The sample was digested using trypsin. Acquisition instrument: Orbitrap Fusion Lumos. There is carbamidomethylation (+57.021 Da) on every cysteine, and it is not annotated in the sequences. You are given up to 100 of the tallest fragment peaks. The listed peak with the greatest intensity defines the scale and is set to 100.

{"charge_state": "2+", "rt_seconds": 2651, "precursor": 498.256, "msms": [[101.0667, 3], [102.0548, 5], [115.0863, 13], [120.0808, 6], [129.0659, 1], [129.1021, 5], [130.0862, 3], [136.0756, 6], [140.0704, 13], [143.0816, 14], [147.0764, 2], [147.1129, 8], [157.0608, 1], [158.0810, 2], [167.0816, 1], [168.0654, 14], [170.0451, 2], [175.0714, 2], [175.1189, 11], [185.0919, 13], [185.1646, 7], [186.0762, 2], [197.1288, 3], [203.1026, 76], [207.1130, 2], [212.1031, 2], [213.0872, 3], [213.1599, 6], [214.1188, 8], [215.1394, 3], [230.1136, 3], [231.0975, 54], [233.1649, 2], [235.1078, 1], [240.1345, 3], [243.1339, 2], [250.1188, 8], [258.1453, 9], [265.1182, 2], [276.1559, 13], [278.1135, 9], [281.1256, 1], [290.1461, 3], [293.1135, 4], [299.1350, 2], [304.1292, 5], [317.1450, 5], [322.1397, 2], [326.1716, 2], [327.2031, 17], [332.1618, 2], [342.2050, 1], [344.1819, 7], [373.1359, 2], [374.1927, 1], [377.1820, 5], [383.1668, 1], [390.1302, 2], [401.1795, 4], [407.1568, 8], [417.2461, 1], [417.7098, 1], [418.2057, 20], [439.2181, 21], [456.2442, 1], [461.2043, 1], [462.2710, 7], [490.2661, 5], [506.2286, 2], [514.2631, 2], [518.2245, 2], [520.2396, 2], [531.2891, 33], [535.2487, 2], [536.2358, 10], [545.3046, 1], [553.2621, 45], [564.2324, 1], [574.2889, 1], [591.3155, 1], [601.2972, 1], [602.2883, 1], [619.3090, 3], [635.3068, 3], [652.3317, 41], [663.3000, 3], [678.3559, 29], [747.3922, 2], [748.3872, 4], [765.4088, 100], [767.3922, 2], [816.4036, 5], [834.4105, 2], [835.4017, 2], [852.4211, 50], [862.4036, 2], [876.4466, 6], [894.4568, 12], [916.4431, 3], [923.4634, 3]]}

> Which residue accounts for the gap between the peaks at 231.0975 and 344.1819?
The distance between the peaks is 113.0844, which fits the residue mass of leucine or isoleucine (L/I), 113.0841.

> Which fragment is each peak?
147.1129  y1 +K
276.1559  y2 +E
439.2181  y3 +Y
553.2621  y4 +N
652.3317  y5 +V
765.4088  y6 +L
894.4568  y7 +E
231.0975  b2 +TE
344.1819  b3 +L
129.1021  y1-H2O
130.0862  y1-NH3
258.1453  y2-H2O
535.2487  y4-H2O
536.2358  y4-NH3
635.3068  y5-NH3
748.3872  y6-NH3
876.4466  y7-H2O
213.0872  b2-H2O
326.1716  b3-H2O
203.1026  a2
185.1646  internal-LV-CO
213.1599  internal-LV
214.1188  internal-VN
215.1394  internal-EL-CO
243.1339  internal-EL
250.1188  internal-NY-CO
265.1182  internal-YE-CO
278.1135  internal-NY
293.1135  internal-YE
327.2031  internal-LVN
342.2050  internal-ELV
377.1820  internal-VNY
407.1568  internal-NYE
456.2442  internal-ELVN
490.2661  internal-LVNY
506.2286  internal-VNYE
102.0548  E immonium
136.0756  Y immonium

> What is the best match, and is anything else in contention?
1. TELVNYEK (confidence 99%)

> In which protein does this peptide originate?
Dynein regulatory complex subunit 4 (g.20237, A0A1B6FRT5, Cuerna arida), residues 108 to 115.

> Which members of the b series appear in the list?
b2 and b3.